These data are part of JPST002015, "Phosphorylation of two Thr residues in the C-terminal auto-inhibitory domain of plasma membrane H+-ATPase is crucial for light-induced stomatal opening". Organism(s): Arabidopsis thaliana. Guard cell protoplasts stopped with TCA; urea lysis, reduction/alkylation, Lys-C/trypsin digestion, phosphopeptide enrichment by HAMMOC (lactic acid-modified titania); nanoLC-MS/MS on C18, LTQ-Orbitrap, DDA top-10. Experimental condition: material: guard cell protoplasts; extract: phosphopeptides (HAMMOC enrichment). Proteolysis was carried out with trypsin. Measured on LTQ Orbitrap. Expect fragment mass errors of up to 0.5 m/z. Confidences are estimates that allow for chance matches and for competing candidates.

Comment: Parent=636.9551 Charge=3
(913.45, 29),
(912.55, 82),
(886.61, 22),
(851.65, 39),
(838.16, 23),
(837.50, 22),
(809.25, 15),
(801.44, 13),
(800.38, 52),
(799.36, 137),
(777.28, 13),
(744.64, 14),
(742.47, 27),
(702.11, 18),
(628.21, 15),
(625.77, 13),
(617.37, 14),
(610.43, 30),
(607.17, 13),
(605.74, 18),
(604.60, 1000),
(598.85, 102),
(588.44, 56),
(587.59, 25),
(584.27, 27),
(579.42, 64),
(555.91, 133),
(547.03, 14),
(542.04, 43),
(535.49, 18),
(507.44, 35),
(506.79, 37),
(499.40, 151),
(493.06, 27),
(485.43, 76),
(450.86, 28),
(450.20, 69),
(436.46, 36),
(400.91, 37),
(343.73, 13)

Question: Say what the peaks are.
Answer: 499.40 [b8^2], 555.91 [b9^2], 584.27 [b10^2], 604.60 [p-H3PO4^3], 742.47 [y6], 799.36 [y7], 837.50 [y15-H3PO4^2], 886.61 [y15^2], 912.55 [y8], 913.45 [y8 13C]

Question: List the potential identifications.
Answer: HGERHS(+79.97)NVIGGFEAYR
Est. probability: 99%

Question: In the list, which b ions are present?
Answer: b8, b9 and b10.

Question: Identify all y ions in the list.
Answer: y6, y7, y8 and y15.